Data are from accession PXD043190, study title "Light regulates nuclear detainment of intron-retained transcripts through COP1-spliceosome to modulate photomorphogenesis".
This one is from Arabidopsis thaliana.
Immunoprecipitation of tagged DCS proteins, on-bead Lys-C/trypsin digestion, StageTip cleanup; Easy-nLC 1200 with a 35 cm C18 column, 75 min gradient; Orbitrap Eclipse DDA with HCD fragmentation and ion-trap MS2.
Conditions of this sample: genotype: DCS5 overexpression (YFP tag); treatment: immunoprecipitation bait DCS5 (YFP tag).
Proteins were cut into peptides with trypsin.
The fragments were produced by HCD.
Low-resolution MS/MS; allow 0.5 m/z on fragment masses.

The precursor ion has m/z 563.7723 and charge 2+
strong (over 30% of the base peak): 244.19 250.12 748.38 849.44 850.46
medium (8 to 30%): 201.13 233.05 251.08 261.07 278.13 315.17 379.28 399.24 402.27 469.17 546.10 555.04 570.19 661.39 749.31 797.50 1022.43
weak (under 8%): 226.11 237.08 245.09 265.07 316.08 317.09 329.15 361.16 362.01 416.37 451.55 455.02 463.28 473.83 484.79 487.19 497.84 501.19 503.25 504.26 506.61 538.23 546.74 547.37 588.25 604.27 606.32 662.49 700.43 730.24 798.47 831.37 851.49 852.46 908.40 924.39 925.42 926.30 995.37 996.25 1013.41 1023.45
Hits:
#1 NYTSGTTSAPK 99%
Modifications: none
Molecular formula: C47H75N13O19
Calculated mass: 1125.5302 Da
Share of listed intensity explained: 63%
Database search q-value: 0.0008
Measured neutral mass: 1125.530 Da
Specificity: one end was not made by the enzyme
Order not shown by the fragments: N1-Y2, P10-K11
Identified fragments: 226.11 y2-18 | 244.19 y2 | 250.12 a2 | 261.07 b2-17 | 278.13 b2 | 315.17 y3 | 361.16 b3-18 | 379.28 b3 | 402.27 y4 | 503.25 y5 | 555.04 p-18(2+) | 604.27 y6 | 606.32 b6-18 | 661.39 y7 | 662.49 y7 13C | 748.38 y8 | 749.31 y8 13C | 831.37 y9-18 | 849.44 y9 | 850.46 y9 13C